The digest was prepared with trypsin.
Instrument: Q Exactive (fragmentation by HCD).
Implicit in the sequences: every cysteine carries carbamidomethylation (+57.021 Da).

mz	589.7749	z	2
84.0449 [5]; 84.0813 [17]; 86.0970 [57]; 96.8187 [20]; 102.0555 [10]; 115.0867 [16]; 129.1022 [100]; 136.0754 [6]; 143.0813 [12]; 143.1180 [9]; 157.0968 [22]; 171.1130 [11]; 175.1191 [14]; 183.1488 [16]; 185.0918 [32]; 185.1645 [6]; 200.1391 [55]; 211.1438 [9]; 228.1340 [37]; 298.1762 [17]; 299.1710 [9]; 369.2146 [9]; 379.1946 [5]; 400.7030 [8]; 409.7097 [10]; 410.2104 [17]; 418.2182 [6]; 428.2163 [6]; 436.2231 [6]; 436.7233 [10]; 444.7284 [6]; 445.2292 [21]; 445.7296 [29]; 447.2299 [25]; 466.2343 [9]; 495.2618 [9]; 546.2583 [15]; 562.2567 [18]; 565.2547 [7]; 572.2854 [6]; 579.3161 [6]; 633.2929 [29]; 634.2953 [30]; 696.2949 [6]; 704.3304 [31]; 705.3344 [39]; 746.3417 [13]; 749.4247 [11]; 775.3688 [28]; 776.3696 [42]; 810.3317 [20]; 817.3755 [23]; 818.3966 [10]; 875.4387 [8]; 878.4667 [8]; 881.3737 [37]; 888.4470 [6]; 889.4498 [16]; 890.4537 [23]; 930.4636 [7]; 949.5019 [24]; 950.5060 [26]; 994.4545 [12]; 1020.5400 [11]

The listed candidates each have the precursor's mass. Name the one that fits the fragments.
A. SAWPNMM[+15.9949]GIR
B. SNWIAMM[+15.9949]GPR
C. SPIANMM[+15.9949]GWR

Final answer: C, SPIANMM[+15.9949]GWR.

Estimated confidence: probable, 95%
What each peak is: y1 (175.1191) | y3 (418.2182) | y4 (565.2547) | y5 (696.2949) | y6 (810.3317) | y7 (881.3737) | y8 (994.4545) | y9²⁺ (546.2583) | b2 (185.0918) | b3 (298.1762) | b4 (369.2146) | y6-CH4SO (746.3417) | y7-CH4SO (817.3755) | y8-CH4SO (930.4636) | b5-NH3 (466.2343) | a2 (157.0968) | internal IAN (299.1710) | immonium L/I (86.0970)